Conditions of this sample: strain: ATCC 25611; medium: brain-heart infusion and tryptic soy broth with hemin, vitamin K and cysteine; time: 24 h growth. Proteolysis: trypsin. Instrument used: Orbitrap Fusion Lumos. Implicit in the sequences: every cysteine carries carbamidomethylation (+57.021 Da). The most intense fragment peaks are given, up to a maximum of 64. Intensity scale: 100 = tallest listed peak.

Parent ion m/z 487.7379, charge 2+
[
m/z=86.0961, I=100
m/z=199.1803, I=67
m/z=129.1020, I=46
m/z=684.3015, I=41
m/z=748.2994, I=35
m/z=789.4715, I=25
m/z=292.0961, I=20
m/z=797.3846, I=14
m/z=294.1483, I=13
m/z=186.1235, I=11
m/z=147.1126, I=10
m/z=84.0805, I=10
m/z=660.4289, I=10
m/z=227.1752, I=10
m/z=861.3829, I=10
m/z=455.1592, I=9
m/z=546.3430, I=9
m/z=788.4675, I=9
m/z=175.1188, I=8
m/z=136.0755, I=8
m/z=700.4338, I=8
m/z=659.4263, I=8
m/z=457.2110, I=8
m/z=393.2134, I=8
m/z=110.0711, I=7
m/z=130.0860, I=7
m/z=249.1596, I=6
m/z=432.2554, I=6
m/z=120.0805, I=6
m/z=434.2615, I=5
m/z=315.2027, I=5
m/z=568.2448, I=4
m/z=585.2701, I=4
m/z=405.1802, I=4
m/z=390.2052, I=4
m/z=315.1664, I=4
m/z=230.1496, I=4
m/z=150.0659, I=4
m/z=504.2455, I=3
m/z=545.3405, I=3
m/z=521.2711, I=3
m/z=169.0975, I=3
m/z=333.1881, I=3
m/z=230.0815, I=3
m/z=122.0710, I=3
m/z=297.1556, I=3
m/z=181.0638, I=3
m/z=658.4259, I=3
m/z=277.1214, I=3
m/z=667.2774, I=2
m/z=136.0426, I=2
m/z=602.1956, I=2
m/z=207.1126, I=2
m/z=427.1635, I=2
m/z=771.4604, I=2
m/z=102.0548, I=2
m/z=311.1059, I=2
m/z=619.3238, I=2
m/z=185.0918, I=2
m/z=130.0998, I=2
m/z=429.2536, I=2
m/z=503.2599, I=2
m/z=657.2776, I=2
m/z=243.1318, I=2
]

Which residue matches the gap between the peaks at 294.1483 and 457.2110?
Here the gap is 163.0627, a match for tyrosine (Y) with its residue mass of 163.0633.

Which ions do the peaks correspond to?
{"84.08": "Imm-K-NH3", "86.10": "Imm-L/I", "129.10": "y1-H2O", "130.09": "y1-NH3", "136.08": "Imm-Y", "147.11": "y1", "199.18": "a2", "227.18": "b2", "230.15": "y2-CH4SO", "277.12": "y2-NH3", "292.10": "M(diox)Q internal", "294.15": "y2", "311.11": "YM(ox) internal", "390.21": "b3", "393.21": "y3-CH4SO", "405.18": "IM(diox)Q internal", "455.16": "M(diox)QY internal", "457.21": "y3", "521.27": "y4-CH4SO", "568.24": "y4-NH3", "585.27": "y4", "602.20": "M(diox)QYM(ox) internal", "684.30": "y5-CH4SO", "748.30": "y5", "797.38": "y6-CH4SO", "861.38": "y6"}

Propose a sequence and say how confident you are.
LIM(diox)QYM(ox)K (probable, 90%)

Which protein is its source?
Peptidase M16 (CUC04_10990, A0A2G9IDH9), residues 644 to 650; the same sequence is also encoded elsewhere (other genes: 13).

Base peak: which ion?
Ion: Imm-L/I. m/z: 86.0961. Corresponds to the immonium ion of leucine or isoleucine.

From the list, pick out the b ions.
b2 and b3.